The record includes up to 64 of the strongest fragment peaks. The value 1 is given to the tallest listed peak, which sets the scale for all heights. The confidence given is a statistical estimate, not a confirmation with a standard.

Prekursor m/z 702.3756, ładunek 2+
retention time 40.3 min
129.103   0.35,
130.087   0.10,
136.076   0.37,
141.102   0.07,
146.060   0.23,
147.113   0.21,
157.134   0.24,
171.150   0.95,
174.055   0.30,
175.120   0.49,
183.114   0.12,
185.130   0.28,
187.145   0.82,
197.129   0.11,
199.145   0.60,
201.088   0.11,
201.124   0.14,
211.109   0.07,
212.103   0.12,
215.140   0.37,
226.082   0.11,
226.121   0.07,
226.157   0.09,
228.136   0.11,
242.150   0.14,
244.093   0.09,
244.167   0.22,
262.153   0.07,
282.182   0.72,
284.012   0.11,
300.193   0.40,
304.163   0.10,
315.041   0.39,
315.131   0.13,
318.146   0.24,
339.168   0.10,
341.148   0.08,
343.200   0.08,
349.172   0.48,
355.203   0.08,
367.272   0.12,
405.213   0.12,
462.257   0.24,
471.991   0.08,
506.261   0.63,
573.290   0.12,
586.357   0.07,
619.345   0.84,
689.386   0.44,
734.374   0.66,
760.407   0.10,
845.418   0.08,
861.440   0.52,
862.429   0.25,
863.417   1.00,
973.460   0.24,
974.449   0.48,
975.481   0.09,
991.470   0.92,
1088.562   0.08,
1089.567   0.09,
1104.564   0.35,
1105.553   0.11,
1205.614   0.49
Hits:
  VVTLQQ[+0.9840]DITTER (good, 85%)
  VVTLQ[+0.9840]QDITTER (speculative, 10%)
Too few site-determining ions to place the modification firmly.
Modifications: deamidation on Q6
Mass error: +4.5 ppm
Intensity explained: 60%
Bonds covered: 10 of 11
Protein: pre-rRNA 2'-O-ribose RNA methyltransferase FTSJ3 (FTSJ3, Q8IY81)
Organism: Homo sapiens
Stretches of unproven order: none
Fragment ions for the first candidate: 863.417 (y7), 171.150 (a2), 991.470 (y8), 619.345 (y5), 187.145 (int TL-CO), 282.182 (b3-H2O), 734.374 (y6), 506.261 (y4), 199.145 (b2), 175.120 (y1), 1205.614 (y10), 974.449 (y8-NH3), 300.193 (b3), 215.140 (int TL), 1104.564 (y9), 973.460 (y8-H2O), 201.124 (int VT), 242.150 (int LQ), 405.213 (y3), 183.114 (int VT-H2O), 197.129 (int TL-H2O), 304.163 (y2), 343.200 (int TLQ)

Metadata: Sample from Homo sapiens. Spectra were acquired by HCD fragmentation.